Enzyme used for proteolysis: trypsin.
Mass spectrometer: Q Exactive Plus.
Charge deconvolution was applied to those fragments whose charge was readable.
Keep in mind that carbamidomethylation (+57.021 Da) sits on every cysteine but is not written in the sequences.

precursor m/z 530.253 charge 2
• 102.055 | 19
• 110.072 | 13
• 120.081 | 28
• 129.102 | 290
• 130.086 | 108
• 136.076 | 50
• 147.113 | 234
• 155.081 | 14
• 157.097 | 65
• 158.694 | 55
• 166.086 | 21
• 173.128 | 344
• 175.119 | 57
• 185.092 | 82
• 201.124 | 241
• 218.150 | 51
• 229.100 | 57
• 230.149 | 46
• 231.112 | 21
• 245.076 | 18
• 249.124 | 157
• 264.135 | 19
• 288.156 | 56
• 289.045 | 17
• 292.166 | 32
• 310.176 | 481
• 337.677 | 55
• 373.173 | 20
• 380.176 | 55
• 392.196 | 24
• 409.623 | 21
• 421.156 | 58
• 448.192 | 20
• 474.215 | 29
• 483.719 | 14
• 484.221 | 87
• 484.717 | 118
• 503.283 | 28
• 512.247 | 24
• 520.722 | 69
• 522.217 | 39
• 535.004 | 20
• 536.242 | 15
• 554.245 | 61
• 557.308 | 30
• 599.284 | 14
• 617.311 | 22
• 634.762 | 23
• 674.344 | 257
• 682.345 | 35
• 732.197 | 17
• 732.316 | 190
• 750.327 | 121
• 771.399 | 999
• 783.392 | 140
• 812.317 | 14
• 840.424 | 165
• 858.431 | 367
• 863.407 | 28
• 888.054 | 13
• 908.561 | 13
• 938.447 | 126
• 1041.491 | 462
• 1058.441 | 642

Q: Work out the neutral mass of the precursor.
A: Neutral mass: 1058.491 Da; formula: (m/z − 1.00728) × 2.

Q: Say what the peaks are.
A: y1 +K at 147.113, y2 +Y at 310.176, y4 +ED at 554.245, y5 +K at 682.345, y6 +T at 783.392, y6^2+ at 392.196, b6 at 750.327, y1-H2O at 129.102, y1-NH3 at 130.086, y2-H2O at 292.166, y4-H2O at 536.242, b6-H2O at 732.316, b7-H2O^2+ at 448.192, a1 at 102.055, a2 at 249.124, internal-KED at 373.173, F immonium at 120.081, Y immonium at 136.076

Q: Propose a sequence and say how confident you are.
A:
1. EFTKEDYK | near certain, 99%

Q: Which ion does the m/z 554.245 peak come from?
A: The m/z 554.245 peak is y4, meaning the last 4 residues (EDYK), charge 1+.